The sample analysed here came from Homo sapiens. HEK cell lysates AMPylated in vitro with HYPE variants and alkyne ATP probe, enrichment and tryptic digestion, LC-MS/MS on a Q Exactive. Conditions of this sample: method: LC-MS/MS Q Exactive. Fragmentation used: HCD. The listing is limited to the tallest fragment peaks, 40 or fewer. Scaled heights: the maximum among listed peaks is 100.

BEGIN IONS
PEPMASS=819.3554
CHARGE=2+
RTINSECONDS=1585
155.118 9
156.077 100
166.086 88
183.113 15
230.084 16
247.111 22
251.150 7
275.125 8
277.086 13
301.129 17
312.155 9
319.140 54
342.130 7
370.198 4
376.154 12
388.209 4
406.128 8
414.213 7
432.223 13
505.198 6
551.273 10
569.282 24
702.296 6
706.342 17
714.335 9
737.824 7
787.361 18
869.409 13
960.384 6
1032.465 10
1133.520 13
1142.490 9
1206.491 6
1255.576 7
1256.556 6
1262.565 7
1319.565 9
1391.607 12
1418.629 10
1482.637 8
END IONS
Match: VM[Oxidation]EETYYHHIYH
Reliability: 99%
PTMs: oxidation on M2
Calculated mass: 1636.6980 Da
Precursor error: -1.1 ppm
Intensity explained: 75%
Cleavages seen: 10 of 11
Ions assigned: y1 (156.077), y2 (319.140), y4 (569.282), b2 (247.111), prec-CH4SO^2 (787.361), y5 (706.342), y2-H2O (301.129), b2-CH4SO (183.113), y6 (869.409), y3 (432.223), int. M[Oxidation]E (277.086), y8 (1133.520), b3 (376.154), y10 (1391.607), b11-CH4SO (1418.629), y4-H2O (551.273), y7 (1032.465), b9-CH4SO (1142.490), b10 (1319.565), b3-CH4SO (312.155), int. HH (275.125), int. M[Oxidation]EE (406.128), b11 (1482.637), int. HI (251.150), y9 (1262.565), b10-CH4SO (1255.576), y3-H2O (414.213), b9 (1206.491), b4 (505.198), int. HHI (388.209)